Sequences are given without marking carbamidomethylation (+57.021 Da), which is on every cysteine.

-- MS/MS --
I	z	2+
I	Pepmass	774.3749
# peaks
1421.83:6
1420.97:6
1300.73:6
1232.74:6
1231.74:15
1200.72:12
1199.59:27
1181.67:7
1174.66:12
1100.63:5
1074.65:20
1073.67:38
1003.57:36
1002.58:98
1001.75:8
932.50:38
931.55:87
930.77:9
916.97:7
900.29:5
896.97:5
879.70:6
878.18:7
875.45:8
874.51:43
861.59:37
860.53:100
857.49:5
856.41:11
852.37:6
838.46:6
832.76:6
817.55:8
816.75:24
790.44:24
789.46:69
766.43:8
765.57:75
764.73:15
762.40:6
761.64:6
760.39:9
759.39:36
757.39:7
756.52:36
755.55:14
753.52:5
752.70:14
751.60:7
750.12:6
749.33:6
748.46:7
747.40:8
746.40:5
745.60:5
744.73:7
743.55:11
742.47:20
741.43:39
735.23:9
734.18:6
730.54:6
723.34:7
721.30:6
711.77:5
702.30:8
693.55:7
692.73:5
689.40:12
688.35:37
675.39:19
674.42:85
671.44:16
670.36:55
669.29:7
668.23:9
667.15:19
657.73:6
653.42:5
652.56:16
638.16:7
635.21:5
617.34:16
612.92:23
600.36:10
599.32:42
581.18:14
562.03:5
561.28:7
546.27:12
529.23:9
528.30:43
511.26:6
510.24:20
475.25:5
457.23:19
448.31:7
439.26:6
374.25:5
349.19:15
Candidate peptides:
1) SGATGTAAAADPEVTTK - confident
Modified residues: none; Calculated monoisotopic mass: 1546.7475 Da; Mass error: -7.9 ppm; Intensity explained: 73%; Bonds covered: 12 of 16; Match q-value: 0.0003; Source protein: Uncharacterized protein (CHLRE_10g428050v5, A0A2K3D9M9); Measured neutral mass: 1546.735 Da; Residues whose order the peaks leave open: S1-A3, P12-E13, T16-K17
Assigned peaks: 349.19 (y3+), 374.25 (b5+), 448.31 (y4+), 457.23 (b6-H2O+), 475.25 (b6+), 528.30 (b7-H2O+), 529.23 (b7-H2O+ M+1), 546.27 (b7+), 599.32 (b8-H2O+), 600.36 (b8-H2O+ M+1), 617.34 (b8+), 667.15 (y14++), 670.36 (b9-H2O+), 671.44 (b9-H2O+ M+1), 674.42 (y6+), 675.39 (y6+ M+1), 688.35 (b9+), 689.40 (b9+ M+1), 741.43 (b10-H2O+), 742.47 (b10-H2O+ M+1), 759.39 (b10+), 760.39 (b10+ M+1), 765.57 (p-H2O++), 789.46 (y7+), 790.44 (y7+ M+1), 856.41 (b11-H2O+), 857.49 (b11-H2O+ M+1), 860.53 (y8+), 861.59 (y8+ M+1), 874.51 (b11+), 875.45 (b11+ M+1), 931.55 (y9+), 932.50 (y9+ M+1), 1002.58 (y10+), 1003.57 (y10+ M+1), 1073.67 (y11+), 1074.65 (y11+ M+1), 1100.63 (b13+), 1174.66 (y12+), 1181.67 (b14-H2O+), 1199.59 (b14+), 1200.72 (b14+ M+1), 1231.74 (y13+), 1232.74 (y13+ M+1), 1300.73 (b15+)

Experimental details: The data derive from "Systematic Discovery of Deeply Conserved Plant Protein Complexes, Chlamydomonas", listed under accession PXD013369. The sample was sourced from Chlamydomonas reinhardtii. Recorded for this sample: run type: fraction series; strain: UTEX 2337 (cell wall-less); material: whole cells; extract: nuclear extract (CelLytic PN kit); method: size exclusion fractionation (BioSep-SEC-s4000), Orbitrap Fusion; fraction: 34. Digested with trypsin. Fragment m/z values are accurate only to about 0.5.